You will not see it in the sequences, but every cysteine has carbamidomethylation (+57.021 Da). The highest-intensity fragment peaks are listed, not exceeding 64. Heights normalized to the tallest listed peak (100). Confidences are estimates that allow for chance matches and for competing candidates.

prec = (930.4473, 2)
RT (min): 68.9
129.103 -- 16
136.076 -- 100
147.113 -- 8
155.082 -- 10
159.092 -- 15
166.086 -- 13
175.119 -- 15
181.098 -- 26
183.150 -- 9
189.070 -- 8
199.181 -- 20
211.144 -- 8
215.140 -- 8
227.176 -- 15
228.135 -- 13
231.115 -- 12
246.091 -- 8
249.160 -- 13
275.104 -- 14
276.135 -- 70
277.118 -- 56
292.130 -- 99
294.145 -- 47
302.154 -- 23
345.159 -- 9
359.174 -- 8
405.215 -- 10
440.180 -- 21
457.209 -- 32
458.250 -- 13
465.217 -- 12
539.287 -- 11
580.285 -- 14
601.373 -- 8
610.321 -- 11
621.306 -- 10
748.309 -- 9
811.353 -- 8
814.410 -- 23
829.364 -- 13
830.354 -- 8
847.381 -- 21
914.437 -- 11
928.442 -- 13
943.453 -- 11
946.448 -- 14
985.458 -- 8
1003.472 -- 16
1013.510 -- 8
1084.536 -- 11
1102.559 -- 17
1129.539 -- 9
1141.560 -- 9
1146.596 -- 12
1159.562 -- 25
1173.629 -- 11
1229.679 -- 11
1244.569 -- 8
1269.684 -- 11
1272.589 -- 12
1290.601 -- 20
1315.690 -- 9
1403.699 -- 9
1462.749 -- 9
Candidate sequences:
* ATGTSTDNVVGVGMIYQF [almost certain, 99%]
Modified residues: none | Chemical formula: C81H126N20O28S | Monoisotopic mass: 1858.8771 Da | Mass error: +1.6 ppm | Organism: Photorhabdus laumondii | Order not fixed by the main ion series: A1-N8, V12-G13
Explained peaks: 136.076 -> imm(Y), 155.082 -> b2-H2O, 166.086 -> y1, 189.070 -> GM internal, 276.135 -> y2-H2O, 277.118 -> y2-NH3, 292.130 -> YQ internal, 294.145 -> y2, 302.154 -> GMI internal, 345.159 -> GVGM internal, 405.215 -> IYQ internal, 440.180 -> y3-NH3, 457.209 -> y3, 465.217 -> GMIY internal, 748.309 -> b8, 829.364 -> b9-H2O, 830.354 -> b9-NH3, 847.381 -> b9, 914.437 -> y8, 928.442 -> b10-H2O, 946.448 -> b10, 985.458 -> b11-H2O, 1003.472 -> b11, 1013.510 -> y9, 1084.536 -> b12-H2O, 1141.560 -> b13-H2O, 1159.562 -> b13, 1272.589 -> b14-H2O, 1290.601 -> b14

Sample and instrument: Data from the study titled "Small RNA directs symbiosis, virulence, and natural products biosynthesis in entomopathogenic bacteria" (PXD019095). Sample origin: Photorhabdus laumondii. Proteins were cut into peptides with trypsin. MS used: Q Exactive.